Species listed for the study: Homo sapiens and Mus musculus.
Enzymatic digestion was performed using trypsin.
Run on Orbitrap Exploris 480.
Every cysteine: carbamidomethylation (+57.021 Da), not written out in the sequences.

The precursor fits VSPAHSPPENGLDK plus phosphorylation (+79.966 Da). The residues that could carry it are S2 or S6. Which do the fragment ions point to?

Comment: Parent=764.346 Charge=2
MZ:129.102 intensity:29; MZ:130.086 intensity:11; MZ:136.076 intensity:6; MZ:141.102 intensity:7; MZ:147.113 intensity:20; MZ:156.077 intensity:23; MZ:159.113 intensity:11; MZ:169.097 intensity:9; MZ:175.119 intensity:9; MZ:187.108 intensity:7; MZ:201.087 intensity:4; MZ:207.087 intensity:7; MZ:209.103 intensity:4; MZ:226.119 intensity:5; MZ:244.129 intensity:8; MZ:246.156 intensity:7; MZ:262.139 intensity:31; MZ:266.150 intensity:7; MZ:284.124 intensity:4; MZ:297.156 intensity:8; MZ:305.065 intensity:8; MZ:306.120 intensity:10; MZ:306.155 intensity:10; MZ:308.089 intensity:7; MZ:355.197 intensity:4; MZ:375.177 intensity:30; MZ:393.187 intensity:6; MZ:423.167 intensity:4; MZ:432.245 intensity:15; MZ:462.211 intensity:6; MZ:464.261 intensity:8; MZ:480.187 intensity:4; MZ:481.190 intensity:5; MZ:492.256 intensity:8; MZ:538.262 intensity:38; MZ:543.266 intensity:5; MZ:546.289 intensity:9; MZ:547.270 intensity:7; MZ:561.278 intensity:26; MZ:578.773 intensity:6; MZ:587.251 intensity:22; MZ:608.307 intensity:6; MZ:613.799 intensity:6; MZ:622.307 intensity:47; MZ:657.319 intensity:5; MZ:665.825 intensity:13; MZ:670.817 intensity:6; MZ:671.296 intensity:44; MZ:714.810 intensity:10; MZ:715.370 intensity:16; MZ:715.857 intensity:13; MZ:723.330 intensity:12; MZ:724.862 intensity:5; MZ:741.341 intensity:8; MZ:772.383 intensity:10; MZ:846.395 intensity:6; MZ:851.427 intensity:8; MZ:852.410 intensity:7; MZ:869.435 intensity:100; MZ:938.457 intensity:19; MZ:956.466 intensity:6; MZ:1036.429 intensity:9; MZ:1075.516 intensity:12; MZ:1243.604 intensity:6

The site is S6: VSPAHS[Phospho]PPENGLDK. There is a fit between y10++ at 587.251, y12++ at 671.296 and y9+ at 1036.429 and S6, and none between y10++ at 587.251, y12++ at 671.296 and y9+ at 1036.429 and S2.

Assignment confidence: high
Assignments: y1-H2O+ (129.102), y1-NH3+ (130.086), y1+ (147.113), a2+ (159.113), b2-H2O+ (169.097), b2+ (187.108), int AH (209.103), y2-H2O+ (244.129), y2+ (262.139), b3-H2O+ (266.150), int HS[Phospho] (305.065), int PAH (306.155), b4+ (355.197), int SPAH (393.187), y4+ (432.245), a5+ (464.261), b5+ (492.256), y10-H3PO4++ (538.262), y5+ (546.289), b6-H3PO4+ (561.278), y10++ (587.251), int PPENGL (608.307), y12-H3PO4++ (622.307), y6-H2O+ (657.319), y13-H3PO4++ (665.825), y12++ (671.296), y13++ (714.810), y7+ (772.383), y8-H2O+ (851.427), y8-NH3+ (852.410), y8+ (869.435), y9-H3PO4+ (938.457), y9+ (1036.429), y10-H3PO4+ (1075.516), y12-H3PO4+ (1243.604)